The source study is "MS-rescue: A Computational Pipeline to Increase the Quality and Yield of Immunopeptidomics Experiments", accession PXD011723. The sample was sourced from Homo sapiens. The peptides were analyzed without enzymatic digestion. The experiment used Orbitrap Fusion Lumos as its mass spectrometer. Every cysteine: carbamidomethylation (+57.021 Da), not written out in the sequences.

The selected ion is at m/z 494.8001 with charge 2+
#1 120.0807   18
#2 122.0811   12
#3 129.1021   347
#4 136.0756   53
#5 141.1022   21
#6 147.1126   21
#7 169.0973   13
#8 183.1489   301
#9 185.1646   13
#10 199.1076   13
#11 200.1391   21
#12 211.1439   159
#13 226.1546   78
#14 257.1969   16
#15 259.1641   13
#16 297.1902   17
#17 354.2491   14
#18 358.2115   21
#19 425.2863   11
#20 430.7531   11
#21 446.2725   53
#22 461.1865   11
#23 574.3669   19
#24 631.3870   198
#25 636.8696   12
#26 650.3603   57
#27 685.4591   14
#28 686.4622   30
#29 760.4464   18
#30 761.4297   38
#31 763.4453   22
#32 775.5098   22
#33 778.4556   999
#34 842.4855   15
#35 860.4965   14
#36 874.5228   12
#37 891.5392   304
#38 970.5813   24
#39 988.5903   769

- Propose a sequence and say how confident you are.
  #1 PLFGGRLTK [99%]

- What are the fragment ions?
  147.1126 y1, 574.3669 y5, 631.3870 y6, 778.4556 y7, 891.5392 y8, 446.2725 y8²⁺, 211.1439 b2, 358.2115 b3, 842.4855 b8, 129.1021 y1-H2O, 760.4464 y7-H2O, 761.4297 y7-NH3, 183.1489 a2, 988.5903 precursor, 120.0807 immonium F

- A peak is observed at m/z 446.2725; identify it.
  m/z 446.2725 = y8²⁺; the last 8 residues (LFGGRLTK), charge 2+.

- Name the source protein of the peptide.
  ATP-binding cassette sub-family D member 3 (ABCD3, P28288), residues 491 to 499.

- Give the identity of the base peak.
  Peak at m/z 778.4556, assigned y7: the last 7 residues (FGGRLTK), charge 1+.

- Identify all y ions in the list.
  y1, y5, y6, y7 and y8.